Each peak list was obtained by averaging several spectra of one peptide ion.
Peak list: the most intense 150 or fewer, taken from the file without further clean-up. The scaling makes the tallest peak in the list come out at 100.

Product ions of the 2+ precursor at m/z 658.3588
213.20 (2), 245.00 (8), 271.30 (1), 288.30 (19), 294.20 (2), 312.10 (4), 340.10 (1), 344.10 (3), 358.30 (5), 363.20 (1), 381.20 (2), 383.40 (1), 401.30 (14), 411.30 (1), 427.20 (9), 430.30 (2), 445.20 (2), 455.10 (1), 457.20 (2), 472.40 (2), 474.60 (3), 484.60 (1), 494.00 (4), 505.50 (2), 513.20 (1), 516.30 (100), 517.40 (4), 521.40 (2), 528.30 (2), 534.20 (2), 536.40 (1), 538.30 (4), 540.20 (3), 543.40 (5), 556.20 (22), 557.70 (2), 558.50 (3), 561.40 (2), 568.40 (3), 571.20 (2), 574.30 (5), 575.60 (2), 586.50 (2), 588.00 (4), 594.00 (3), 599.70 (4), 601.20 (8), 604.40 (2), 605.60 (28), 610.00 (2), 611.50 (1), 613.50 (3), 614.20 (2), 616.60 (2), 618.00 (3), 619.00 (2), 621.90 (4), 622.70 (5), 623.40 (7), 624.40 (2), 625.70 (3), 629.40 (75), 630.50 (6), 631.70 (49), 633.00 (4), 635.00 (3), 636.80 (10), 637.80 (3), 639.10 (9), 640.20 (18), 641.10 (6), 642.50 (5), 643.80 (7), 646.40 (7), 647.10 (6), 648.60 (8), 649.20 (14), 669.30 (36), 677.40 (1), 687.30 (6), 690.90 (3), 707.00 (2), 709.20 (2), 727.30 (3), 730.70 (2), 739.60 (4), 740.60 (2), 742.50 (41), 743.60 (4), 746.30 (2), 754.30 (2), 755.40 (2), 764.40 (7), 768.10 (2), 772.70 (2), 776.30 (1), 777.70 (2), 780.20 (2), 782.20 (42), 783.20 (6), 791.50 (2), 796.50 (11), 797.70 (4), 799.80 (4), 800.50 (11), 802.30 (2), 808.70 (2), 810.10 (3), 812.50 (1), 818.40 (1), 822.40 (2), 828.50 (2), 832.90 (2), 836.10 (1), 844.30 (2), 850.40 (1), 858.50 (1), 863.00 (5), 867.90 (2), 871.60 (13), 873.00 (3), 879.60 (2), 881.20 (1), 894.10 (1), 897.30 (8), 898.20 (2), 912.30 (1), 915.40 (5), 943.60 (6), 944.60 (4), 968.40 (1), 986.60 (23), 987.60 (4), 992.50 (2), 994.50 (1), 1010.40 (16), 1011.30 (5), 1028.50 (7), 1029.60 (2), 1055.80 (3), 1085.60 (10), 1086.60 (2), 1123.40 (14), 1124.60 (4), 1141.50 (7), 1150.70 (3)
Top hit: ETVDELIDILR
How sure: 0.99
Mods: none
Calculated monoisotopic mass: 1314.7031 Da
Explained intensity: 46%
Bonds covered: 8 of 10
Source protein: Nucleoporin nup85 (nup85, Q9UUE5)
Protein positions: 247-257
Fragment assignments: 213.20 [b2-H2O], 288.30 [y2], 312.10 [b3-H2O], 401.30 [y3], 427.20 [b4-H2O], 516.30 [y4], 517.40 [y4 isotope], 556.20 [b5-H2O], 574.30 [b5], 629.40 [y5], 630.50 [y5 isotope], 649.20 [p-H2O++], 669.30 [b6-H2O], 687.30 [b6], 742.50 [y6], 743.60 [y6 isotope], 800.50 [b7], 871.60 [y7], 915.40 [b8], 986.60 [y8], 987.60 [y8 isotope], 1028.50 [b9], 1029.60 [b9 isotope], 1085.60 [y9], 1086.60 [y9 isotope]

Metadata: The sample was taken from Schizosaccharomyces pombe. These are CID spectra. Fragment masses are of low resolution, good to about 0.5 m/z.